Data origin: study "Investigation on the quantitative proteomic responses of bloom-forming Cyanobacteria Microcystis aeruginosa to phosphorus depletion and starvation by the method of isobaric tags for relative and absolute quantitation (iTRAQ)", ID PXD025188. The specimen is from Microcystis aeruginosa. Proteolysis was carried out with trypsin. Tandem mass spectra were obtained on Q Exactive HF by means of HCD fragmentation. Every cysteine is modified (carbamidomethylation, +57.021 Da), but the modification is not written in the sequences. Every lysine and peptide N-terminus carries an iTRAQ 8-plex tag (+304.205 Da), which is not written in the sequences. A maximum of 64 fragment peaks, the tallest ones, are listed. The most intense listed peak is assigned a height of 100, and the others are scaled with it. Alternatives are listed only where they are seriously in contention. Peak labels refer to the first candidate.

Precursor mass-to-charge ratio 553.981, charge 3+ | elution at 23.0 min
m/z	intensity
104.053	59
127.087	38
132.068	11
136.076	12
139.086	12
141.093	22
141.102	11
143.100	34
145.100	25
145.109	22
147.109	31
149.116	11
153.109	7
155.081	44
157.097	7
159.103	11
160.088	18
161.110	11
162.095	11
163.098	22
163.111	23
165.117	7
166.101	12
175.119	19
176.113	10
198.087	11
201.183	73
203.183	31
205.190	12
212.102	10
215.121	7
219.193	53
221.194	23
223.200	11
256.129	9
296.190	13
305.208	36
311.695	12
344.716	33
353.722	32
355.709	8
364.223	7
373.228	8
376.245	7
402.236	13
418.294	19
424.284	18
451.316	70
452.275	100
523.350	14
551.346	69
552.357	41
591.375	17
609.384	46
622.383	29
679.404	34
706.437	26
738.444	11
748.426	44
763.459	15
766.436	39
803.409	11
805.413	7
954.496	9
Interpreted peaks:
* 451.32 = y1+ +K
* 609.38 = y3+ +GT
* 706.44 = y4+ +P
* 353.72 = y4++
* 763.46 = y5+ +G
* 452.28 = b1+ +F
* 551.35 = b2+ +V
* 622.38 = b3+ +A
* 679.40 = b4+ +G
* 766.44 = b5+ +S
* 954.50 = b7+ +MG
* 591.38 = y3-H2O+
* 296.19 = y3-H2O++
* 344.72 = y4-H2O++
* 373.23 = y5-H2O++
* 748.43 = b5-H2O+
* 424.28 = a1+
* 523.35 = a2+
* 738.44 = a5+
* 127.09 = int. GP-CO
* 155.08 = int. GP
* 212.10 = int. GPG
* 256.13 = int. PGT
* 104.05 = M immonium
* 305.21 = tag ion
ID: FVAGSMGPGTK (0.99)
Formula: C60[13C]14H122N18[15N]2O20S | Calculated mass: 1658.9275 Da | Intensity explained: 54% | Cleavages seen: 9 of 10 | Protein match: Methionine synthase (metH, B0JFV5) | Position in protein: 119-129 | Taxon: Microcystis aeruginosa | Order not shown by the fragments: G9-T10